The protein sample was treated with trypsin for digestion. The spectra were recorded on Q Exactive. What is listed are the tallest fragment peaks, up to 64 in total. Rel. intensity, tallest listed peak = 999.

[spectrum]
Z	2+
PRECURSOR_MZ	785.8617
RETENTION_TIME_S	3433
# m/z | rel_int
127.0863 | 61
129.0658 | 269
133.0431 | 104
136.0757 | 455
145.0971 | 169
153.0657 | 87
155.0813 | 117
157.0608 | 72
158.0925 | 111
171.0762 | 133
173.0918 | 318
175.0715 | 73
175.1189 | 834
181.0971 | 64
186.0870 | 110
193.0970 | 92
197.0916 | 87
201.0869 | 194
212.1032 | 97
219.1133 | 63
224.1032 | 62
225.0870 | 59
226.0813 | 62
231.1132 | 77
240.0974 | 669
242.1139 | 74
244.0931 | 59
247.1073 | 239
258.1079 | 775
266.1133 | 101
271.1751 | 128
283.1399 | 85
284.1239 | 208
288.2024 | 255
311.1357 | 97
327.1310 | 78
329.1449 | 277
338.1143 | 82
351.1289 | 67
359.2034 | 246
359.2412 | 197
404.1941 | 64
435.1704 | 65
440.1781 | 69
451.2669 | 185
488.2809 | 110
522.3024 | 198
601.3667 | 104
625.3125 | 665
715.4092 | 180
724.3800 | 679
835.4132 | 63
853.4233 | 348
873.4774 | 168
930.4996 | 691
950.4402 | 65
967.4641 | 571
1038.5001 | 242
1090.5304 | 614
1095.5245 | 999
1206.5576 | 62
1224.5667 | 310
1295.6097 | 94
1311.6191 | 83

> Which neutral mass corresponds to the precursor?
1569.709 Da, found by subtracting 1.00728 from the m/z and multiplying the difference by 2.

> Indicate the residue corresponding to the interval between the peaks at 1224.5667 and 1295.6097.
The match is alanine (A): gap 71.0430, residue mass 71.0371.

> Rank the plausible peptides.
SSTAEGANEVCAYIR
Assignment confidence: almost certain, 99%

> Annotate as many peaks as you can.
1095.5245: y10 | 175.1189: y1 | 258.1079: b3-H2O | 724.3800: y6 | 625.3125: y5 | 967.4641: y8 | 136.0757: Y immonium | 853.4233: y7 | 173.0918: internal TA | 1224.5667: y11 | 329.1449: b4-H2O | 129.0658: internal GA | 288.2024: y2 | 1038.5001: y9 | 522.3024: y4 | 201.0869: internal AE | 451.2669: y3 | 145.0971: internal TA-CO | 271.1751: y2-NH3 | 155.0813: internal TA-H2O | 158.0925: y1-NH3 | 186.0870: internal AN | 1295.6097: y12 | 338.1143: internal CAY | 175.0715: b2 | 157.0608: b2-H2O | 950.4402: y8-NH3 | 835.4132: y7-H2O | 226.0813: internal NE-H2O | 1206.5576: y11-H2O | 244.0931: internal NE

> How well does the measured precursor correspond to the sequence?
With a calculated m/z of 785.8619, the error comes to -0.3 ppm.

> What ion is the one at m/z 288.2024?
The signal at m/z 288.2024 is annotated y2: the last 2 residues (IR), charge 1+.

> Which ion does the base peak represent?
The signal at m/z 1095.5245 is annotated y10: the last 10 residues (GANEVCAYIR), charge 1+.

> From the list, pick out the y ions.
y1, y2, y3, y4, y5, y6, y7, y8, y9, y10, y11 and y12.